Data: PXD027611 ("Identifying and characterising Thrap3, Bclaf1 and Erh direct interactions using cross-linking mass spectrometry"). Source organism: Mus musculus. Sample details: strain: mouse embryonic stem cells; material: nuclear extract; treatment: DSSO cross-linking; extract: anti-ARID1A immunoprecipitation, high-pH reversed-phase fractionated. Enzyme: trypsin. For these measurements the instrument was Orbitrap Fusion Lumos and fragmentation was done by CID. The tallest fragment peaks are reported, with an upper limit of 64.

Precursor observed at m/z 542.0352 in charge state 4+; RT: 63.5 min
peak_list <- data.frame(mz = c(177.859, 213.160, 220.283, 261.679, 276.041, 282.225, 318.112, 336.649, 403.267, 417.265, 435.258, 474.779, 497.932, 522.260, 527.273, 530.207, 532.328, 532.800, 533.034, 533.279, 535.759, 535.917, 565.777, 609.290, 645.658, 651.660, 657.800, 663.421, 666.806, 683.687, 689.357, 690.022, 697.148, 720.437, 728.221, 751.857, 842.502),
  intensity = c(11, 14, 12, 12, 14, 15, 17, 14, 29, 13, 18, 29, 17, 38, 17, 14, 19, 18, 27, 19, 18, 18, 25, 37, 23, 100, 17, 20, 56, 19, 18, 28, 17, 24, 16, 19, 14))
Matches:
1) VLIHSLGLDSSPNM(ox)M(ox)LLHR - 90%
Elemental formula: C93H157N27O28S2
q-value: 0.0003
Source protein: WD repeat domain 36 (Wdr36, Q3TAQ9)
Residues: 520-538
Species: Mus musculus
Stretches of unproven order: I3-L6, P12-R19
Marked peaks: y8++ (522.260), y9++ (565.777), y10++ (609.290), y11++ (666.806), y13++ (751.857), y17+++ (651.660), y18+++ (689.357), b2 (213.160), b6 (663.421), b7 (720.437), b8++ (417.265), b9++ (474.779), y11-H2O++ (657.800), b5-H2O (532.328)